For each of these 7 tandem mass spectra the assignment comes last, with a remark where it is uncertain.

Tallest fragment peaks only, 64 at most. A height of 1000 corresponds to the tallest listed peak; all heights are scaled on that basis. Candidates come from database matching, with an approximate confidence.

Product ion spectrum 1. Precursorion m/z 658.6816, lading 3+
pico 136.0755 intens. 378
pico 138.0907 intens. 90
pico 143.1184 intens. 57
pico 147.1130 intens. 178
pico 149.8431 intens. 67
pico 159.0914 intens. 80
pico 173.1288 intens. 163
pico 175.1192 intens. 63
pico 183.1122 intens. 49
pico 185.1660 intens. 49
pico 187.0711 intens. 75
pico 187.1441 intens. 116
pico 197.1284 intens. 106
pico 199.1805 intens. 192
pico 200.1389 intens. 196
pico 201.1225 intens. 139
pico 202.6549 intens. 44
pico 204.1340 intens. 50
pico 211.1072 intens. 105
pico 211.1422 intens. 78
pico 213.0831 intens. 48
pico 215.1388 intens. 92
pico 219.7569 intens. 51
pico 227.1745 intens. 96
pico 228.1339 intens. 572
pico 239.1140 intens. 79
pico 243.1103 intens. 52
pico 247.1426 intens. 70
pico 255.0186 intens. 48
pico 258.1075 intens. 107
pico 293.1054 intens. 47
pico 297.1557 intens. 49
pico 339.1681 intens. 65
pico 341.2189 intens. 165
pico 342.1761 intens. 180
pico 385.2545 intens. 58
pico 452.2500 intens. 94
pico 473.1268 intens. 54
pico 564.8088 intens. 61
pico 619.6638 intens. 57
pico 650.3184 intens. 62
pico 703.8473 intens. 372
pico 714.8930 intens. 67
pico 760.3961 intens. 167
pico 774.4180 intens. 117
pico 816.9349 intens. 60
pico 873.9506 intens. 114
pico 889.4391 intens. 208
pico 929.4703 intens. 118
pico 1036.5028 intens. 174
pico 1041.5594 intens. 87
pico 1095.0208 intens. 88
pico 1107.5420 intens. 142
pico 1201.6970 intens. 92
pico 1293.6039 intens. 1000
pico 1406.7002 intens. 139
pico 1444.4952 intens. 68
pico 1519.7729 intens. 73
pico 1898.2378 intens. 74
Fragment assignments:
| m/z | ion |
|---|---|
| 147.1130 | y1 +K |
| 204.1340 | y2 +G |
| 774.4180 | y6 |
| 889.4391 | y7 +D |
| 1036.5028 | y8 +F |
| 1107.5420 | y9 +A |
| 1293.6039 | y11 +GE |
| 1406.7002 | y12 +I |
| 703.8473 | y12++ |
| 1519.7729 | y13 +L |
| 760.3961 | y13++ |
| 816.9349 | y14++ +L |
| 873.9506 | y15++ +N |
| 228.1339 | b2 +VQ |
| 342.1761 | b3 +N |
| 929.4703 | y16-NH3++ |
| 211.1072 | b2-NH3 |
| 200.1389 | a2 |
| 187.0711 | internal GE |
| 199.1805 | internal LL-CO |
| 227.1745 | internal LL |
| 243.1103 | internal QN |
| 258.1075 | internal GEA |
| 341.2189 | internal NLL |
Leading candidate: VQNLLIGEAFDD[Carbamidomethyl]LREGK
Posterior probability: 0.35
Alternatives: VQNLLIGEAFDDLRE[Carbamidomethyl]GK (0.30); other (0.35)
The peaks do not settle the modification site.

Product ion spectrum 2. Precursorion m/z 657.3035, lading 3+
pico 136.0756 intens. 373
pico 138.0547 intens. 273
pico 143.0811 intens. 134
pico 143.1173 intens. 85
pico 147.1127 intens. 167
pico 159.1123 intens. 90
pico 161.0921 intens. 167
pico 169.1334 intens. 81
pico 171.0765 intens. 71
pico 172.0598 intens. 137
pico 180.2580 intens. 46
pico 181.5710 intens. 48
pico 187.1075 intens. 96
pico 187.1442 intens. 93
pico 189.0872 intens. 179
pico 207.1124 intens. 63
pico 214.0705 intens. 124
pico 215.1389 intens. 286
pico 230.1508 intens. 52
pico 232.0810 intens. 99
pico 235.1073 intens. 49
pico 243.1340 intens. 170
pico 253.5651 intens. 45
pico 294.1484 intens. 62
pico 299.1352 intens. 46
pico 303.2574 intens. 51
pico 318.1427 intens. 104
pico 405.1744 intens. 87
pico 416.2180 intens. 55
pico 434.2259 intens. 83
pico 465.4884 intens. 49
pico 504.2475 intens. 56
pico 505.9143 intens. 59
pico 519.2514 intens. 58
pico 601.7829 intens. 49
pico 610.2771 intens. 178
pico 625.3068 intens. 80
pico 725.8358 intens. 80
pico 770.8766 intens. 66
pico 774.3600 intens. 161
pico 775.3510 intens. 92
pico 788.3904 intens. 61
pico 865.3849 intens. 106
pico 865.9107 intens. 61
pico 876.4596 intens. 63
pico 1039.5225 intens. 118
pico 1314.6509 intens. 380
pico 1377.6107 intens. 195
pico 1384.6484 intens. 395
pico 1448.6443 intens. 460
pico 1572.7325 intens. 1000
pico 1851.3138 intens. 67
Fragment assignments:
| m/z | ion |
|---|---|
| 147.1127 | y1 +K |
| 294.1484 | y2 +M[Oxidation] |
| 610.2771 | y9++ |
| 1377.6107 | y11 +GT |
| 1448.6443 | y12 +A |
| 774.3600 | y13++ +V |
| 189.0872 | b2 +ST |
| 230.1508 | y2-CH4SO |
| 1384.6484 | y12-CH4SO |
| 171.0765 | b2-H2O |
| 318.1427 | b3-H2O |
| 405.1744 | b4-H2O |
| 504.2475 | b5-H2O |
| 161.0921 | a2 |
Leading candidate: STFSVAGTSTLHDWE[Carbamidomethyl]M[Oxidation]K
Posterior probability: 0.25
Alternatives: STFSVAGTSTLH[Carbamidomethyl]DWEM[Oxidation]K (0.05); STFSVAGTSTLHD[Carbamidomethyl]WEM[Oxidation]K (0.05); other (0.65)
The peaks do not settle the modification site.

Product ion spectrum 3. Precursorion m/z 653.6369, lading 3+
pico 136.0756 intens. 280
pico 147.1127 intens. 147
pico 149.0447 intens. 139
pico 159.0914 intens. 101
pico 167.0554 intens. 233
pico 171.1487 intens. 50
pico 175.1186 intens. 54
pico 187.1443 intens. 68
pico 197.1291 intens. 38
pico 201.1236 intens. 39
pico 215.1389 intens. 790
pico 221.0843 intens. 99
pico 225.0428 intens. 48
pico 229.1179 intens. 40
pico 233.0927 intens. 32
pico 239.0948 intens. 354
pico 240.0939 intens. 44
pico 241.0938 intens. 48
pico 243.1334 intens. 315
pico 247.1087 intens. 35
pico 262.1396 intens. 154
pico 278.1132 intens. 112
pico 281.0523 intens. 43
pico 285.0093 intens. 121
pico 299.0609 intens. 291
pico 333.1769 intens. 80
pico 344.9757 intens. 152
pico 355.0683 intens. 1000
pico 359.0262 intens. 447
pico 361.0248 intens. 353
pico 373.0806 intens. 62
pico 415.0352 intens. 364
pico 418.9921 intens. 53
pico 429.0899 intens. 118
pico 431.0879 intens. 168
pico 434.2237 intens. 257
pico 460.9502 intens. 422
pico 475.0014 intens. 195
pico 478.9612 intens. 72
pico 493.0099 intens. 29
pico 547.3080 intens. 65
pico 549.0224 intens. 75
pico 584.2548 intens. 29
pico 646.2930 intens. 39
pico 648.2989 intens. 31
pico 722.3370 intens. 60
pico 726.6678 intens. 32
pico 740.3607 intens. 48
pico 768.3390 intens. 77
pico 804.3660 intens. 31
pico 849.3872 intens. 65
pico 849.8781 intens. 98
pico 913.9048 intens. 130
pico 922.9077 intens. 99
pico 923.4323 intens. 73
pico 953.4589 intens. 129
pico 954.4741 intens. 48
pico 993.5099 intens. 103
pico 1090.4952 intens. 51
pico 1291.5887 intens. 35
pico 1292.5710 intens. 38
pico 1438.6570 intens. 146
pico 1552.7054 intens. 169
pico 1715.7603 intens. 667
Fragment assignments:
| m/z | ion |
|---|---|
| 953.4589 | y8 |
| 229.1179 | b2 +LD |
| 243.1334 | y2-NH3 |
| 201.1236 | a2 |
| 136.0756 | imm(Y) |
Leading candidate: LDETQM[Oxidation]ASITNYIDSQL selected as M+1
Posterior probability: 0.30
Alternatives: LDETQ[Deamidated]M[Oxidation]ASITNYIDSQL (0.05); other (0.65)
The 1 Da shift has two readings: isotope or deamidation.

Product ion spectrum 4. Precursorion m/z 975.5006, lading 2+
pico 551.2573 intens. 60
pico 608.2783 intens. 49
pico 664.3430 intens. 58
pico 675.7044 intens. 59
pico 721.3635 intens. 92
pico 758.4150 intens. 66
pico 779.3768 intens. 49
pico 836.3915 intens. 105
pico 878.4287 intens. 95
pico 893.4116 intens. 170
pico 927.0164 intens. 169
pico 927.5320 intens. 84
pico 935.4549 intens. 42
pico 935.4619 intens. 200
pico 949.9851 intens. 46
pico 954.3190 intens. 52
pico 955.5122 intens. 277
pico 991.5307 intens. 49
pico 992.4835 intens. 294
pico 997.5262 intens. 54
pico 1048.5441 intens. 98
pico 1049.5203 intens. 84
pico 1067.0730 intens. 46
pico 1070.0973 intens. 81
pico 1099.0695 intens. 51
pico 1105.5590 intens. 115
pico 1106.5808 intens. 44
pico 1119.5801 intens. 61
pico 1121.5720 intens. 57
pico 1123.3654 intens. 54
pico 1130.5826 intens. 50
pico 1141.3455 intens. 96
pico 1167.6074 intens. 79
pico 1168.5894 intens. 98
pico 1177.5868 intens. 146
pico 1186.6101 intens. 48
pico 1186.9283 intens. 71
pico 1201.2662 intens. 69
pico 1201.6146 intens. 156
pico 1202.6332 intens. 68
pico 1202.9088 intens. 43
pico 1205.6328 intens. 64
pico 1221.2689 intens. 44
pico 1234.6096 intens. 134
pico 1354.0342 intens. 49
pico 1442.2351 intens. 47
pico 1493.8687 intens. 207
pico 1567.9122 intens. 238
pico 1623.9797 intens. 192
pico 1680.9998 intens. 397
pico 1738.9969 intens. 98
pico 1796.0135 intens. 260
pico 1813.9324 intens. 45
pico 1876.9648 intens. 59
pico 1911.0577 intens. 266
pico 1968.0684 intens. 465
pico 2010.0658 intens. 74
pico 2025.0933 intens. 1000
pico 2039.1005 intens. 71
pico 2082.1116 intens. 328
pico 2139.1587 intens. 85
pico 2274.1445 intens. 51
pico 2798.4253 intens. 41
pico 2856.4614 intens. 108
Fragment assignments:
| m/z | ion |
|---|---|
| 878.4287 | b7 |
| 992.4835 | b8 +N |
| 1105.5590 | b9 +I |
| 1234.6096 | b10 +E |
Leading candidate: LESQEKYNIENISLNR
Posterior probability: 0.40
Alternatives: other (0.60)

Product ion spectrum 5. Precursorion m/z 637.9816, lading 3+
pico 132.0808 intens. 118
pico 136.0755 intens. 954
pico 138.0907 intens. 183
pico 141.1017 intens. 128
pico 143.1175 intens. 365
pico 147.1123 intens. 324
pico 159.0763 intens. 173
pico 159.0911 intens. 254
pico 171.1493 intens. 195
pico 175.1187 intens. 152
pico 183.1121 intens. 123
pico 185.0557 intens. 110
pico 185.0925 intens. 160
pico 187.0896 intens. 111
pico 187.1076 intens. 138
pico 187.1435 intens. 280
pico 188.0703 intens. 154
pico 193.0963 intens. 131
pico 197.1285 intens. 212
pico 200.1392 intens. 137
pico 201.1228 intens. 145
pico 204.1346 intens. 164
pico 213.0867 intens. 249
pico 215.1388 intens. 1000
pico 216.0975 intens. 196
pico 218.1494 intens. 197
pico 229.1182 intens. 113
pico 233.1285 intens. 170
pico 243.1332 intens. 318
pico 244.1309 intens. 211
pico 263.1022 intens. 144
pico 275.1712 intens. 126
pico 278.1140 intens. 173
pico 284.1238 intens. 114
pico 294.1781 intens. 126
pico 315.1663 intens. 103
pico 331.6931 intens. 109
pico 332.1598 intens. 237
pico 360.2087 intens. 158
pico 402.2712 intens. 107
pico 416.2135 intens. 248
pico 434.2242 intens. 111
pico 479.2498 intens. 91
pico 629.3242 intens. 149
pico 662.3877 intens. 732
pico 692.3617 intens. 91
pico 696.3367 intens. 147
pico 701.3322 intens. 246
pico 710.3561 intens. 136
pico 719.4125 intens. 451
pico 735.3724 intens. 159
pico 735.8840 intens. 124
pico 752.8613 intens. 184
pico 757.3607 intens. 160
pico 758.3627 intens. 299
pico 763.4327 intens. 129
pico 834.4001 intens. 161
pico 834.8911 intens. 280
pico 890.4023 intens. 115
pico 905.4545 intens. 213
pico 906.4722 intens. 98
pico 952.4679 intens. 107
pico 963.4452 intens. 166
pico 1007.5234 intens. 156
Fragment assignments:
| m/z | ion |
|---|---|
| 147.1123 | y1 +K |
| 218.1494 | y2 +A |
| 402.2712 | y4 +AL |
| 662.3877 | y6 +PY |
| 331.6931 | y6++ |
| 763.4327 | y7 +T |
| 629.3242 | b5 |
| 315.1663 | b5++ |
| 758.3627 | b6 +E |
| 200.1392 | y2-H2O |
| 201.1228 | y2-NH3 |
| 284.1238 | b2-NH3 |
| 332.1598 | internal PYA |
| 136.0755 | imm(Y) |
Leading candidate: [Carbamidomethyl]-KDINTEFDETPYALAK
Posterior probability: 0.40
Alternatives: KD[Carbamidomethyl]INTEFDETPYALAK (0.25); K[Carbamidomethyl]DINTEFDETPYALAK (0.05); other (0.30)
The peaks do not settle the modification site.

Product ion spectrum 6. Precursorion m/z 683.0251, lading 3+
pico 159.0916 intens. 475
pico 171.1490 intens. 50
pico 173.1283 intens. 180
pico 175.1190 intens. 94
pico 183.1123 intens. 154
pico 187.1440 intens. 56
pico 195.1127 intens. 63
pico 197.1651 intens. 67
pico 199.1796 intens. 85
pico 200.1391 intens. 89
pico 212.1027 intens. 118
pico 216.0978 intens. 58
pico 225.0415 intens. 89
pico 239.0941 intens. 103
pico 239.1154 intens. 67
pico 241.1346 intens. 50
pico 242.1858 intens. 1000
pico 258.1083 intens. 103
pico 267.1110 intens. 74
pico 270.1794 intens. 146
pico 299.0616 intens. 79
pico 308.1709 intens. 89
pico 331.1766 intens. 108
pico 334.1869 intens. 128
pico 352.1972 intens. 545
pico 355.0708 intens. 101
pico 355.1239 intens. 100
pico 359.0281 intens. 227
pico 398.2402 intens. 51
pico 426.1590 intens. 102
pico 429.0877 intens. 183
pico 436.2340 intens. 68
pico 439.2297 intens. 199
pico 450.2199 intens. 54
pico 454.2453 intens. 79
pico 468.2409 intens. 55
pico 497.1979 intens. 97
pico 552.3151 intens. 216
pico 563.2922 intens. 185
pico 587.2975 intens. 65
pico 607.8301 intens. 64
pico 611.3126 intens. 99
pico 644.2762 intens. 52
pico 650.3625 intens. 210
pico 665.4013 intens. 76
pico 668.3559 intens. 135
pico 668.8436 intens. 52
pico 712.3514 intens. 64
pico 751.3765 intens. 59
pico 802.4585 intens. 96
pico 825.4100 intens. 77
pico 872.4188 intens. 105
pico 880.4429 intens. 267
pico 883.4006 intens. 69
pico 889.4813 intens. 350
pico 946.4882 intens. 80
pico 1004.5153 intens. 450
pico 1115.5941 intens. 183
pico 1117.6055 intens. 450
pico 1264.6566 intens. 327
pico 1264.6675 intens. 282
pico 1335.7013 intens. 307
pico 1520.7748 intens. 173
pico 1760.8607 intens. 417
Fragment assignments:
| m/z | ion |
|---|---|
| 175.1190 | y1 +R |
| 439.2297 | y3 +YT |
| 552.3151 | y4 +I |
| 665.4013 | y5 +I |
| 802.4585 | y6 +H |
| 889.4813 | y7 +S |
| 1004.5153 | y8 +D |
| 1117.6055 | y9 +L |
| 1264.6675 | y10 +F |
| 1335.7013 | y11 +A |
| 668.3559 | y11++ |
| 1520.7748 | y13 +NA |
| 825.4100 | y14++ +E |
| 270.1794 | b2 +[Carbamidomethyl]-VI |
| 398.2402 | b3 +Q |
| 712.3514 | b6 +ENA |
| 1760.8607 | y15-NH3 |
| 880.4429 | y15-H2O++ |
| 242.1858 | a2 |
| 258.1083 | internal QE |
Leading candidate: [Carbamidomethyl]-VIQENAAFLDSHIIYTR
Posterior probability: 0.65
Alternatives: other (0.35)

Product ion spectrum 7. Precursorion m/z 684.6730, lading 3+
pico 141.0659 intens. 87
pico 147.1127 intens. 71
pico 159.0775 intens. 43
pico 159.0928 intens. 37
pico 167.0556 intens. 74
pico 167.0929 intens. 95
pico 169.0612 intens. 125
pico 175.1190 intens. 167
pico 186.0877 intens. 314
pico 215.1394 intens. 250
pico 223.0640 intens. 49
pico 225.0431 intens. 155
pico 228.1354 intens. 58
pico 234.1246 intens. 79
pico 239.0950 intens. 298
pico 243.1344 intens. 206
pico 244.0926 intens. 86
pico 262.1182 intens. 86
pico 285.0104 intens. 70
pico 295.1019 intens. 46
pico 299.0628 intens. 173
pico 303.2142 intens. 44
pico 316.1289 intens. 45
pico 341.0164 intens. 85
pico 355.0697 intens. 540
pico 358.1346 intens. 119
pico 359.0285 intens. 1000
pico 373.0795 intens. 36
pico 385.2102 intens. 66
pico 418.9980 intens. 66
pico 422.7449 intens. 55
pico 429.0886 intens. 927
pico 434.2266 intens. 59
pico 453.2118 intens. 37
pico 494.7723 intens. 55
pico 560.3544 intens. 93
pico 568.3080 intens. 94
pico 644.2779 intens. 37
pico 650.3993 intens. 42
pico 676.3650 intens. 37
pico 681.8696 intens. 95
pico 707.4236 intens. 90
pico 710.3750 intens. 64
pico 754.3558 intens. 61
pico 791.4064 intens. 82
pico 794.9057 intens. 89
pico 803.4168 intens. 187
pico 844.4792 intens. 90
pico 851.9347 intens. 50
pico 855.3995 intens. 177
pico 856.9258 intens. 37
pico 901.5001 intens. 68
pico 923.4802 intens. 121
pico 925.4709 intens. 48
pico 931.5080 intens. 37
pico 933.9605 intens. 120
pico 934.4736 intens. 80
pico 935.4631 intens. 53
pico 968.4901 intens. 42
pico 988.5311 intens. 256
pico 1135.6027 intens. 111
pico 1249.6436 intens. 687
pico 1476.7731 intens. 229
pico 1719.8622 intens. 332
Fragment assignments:
| m/z | ion |
|---|---|
| 175.1190 | y1 +R |
| 303.2142 | y2 +K |
| 650.3993 | y5 +FSL |
| 844.4792 | y6 +H[Carbamidomethyl] |
| 422.7449 | y6++ |
| 901.5001 | y7 +G |
| 988.5311 | y8 +S |
| 494.7723 | y8++ |
| 1135.6027 | y9 +F |
| 568.3080 | y9++ |
| 1249.6436 | y10 +N |
| 681.8696 | y11++ +I |
| 1476.7731 | y12 +N |
| 803.4168 | y13++ +E |
| 1719.8622 | y14 +N |
| 933.9605 | y15++ +F |
| 186.0877 | b2 +AN |
| 794.9057 | y13-NH3++ |
| 169.0612 | b2-NH3 |
| 316.1289 | b3-NH3 |
| 358.1346 | internal NEN |
Leading candidate: ANFNENINFSGH[Carbamidomethyl]FSLKR
Posterior probability: 0.55
Alternatives: ANFNENINFSGHFSLK[Carbamidomethyl]R (0.10); other (0.35)
The peaks do not settle the modification site.

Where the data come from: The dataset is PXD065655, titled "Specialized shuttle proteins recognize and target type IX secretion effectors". Sample organism: Flavobacterium johnsoniae. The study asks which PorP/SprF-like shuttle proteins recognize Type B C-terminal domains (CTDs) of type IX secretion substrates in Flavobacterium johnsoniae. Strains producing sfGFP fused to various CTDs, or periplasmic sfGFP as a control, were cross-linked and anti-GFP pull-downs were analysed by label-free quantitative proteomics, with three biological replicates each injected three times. Enzyme: trypsin. Mass spectrometer used: Q Exactive Plus. The peak lists were processed by MaxQuant, which moves fragments of known charge to their 1+ m/z.